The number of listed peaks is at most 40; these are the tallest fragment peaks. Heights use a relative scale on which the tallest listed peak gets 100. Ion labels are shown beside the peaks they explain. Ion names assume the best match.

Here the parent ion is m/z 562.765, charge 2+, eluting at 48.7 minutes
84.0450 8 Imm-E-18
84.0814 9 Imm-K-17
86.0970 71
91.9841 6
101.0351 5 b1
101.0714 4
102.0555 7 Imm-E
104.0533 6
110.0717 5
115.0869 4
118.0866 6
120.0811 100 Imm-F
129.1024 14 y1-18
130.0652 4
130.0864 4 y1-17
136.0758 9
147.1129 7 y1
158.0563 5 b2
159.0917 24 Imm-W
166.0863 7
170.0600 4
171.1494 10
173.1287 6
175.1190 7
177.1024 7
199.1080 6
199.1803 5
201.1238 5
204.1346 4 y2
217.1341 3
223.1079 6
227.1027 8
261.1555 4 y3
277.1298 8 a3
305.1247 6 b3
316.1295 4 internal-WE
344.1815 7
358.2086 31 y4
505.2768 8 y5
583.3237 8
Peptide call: [Carbamyl]-GGFWEFPGGK (prob. 85%)
Modifications: carbamylation on the N-terminus
Formula: C54H69N13O14
Theoretical neutral mass: 1123.5087 Da
From protein: 8-oxo-dGTP diphosphatase (mutT, A0AAW4ADE2)
Residues: 31-40
Organism: Vibrio anguillarum
Residues whose order the peaks leave open: W4-E5

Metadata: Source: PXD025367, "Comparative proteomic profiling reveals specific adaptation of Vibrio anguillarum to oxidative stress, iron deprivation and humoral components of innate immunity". Sample from Vibrio anguillarum. Cultures in LB with 2% salt (LBs20) at 25°C harvested at several OD600 values or grown in M9va with salmon serum; pellet and secretome separated, bead homogenization, TCA precipitation, trypsin digestion, nanoLC-MS/MS on Ultimate 3000 with Q Exactive. The protease here was trypsin. Instrument: Q Exactive; fragmentation: HCD.